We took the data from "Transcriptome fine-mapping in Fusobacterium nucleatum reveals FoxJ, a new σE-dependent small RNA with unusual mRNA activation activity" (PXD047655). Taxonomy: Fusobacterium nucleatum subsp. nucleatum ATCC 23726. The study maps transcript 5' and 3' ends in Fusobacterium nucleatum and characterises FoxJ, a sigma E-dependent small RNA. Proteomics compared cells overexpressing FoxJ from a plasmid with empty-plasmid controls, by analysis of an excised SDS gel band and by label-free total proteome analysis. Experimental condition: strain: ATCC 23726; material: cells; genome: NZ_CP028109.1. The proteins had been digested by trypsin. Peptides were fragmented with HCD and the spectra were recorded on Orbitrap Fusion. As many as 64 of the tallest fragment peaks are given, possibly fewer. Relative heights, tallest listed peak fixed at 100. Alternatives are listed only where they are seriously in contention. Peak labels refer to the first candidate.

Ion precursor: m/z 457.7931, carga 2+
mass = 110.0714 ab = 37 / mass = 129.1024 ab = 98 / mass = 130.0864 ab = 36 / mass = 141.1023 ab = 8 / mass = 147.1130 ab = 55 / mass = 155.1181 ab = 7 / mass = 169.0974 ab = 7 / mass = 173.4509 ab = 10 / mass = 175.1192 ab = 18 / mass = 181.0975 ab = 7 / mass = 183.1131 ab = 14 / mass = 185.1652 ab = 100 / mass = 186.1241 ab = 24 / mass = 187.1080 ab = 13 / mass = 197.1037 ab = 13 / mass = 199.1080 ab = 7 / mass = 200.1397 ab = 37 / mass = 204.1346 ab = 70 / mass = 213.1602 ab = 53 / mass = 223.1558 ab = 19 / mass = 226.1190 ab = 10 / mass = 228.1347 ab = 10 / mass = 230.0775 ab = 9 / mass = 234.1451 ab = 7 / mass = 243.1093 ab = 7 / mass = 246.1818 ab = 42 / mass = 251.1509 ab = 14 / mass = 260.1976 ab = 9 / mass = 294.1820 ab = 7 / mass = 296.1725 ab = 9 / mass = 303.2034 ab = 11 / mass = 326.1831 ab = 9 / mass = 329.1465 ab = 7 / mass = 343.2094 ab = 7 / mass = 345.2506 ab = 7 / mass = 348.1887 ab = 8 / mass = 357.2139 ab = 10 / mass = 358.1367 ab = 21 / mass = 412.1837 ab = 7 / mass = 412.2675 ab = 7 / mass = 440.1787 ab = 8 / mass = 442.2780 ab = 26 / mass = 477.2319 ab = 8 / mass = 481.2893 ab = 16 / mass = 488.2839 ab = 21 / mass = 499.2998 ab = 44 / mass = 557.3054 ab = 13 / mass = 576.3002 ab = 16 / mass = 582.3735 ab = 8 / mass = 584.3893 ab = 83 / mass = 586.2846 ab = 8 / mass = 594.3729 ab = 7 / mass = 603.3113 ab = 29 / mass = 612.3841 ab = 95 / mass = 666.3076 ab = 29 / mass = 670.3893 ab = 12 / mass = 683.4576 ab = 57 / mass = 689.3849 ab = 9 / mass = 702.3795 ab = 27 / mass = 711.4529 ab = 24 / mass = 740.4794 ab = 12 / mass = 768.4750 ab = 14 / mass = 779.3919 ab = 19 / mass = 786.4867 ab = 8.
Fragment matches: 147.1130: y1 +K, 204.1346: y2 +G, 303.2034: y3 +V, 412.2675: b4, 499.2998: b5 +S, 612.3841: b6 +L, 711.4529: b7 +V, 768.4750: b8 +G, 129.1024: y1-H2O, 130.0864: y1-NH3, 186.1241: y2-H2O, 187.1080: y2-NH3, 197.1037: b2-NH3, 296.1725: b3-NH3, 481.2893: b5-H2O, 594.3729: b6-H2O, 584.3893: a6, 683.4576: a7, 740.4794: a8, 357.2139: int SLVG, 442.2780: int RVVS
Best hit: GRVVSLVGK [very strong]
Mods: none | Chemical formula: C40H75N13O11 | Organism: Fusobacterium nucleatum | Measured neutral mass: 913.572 Da | Order not shown by the fragments: G1-V4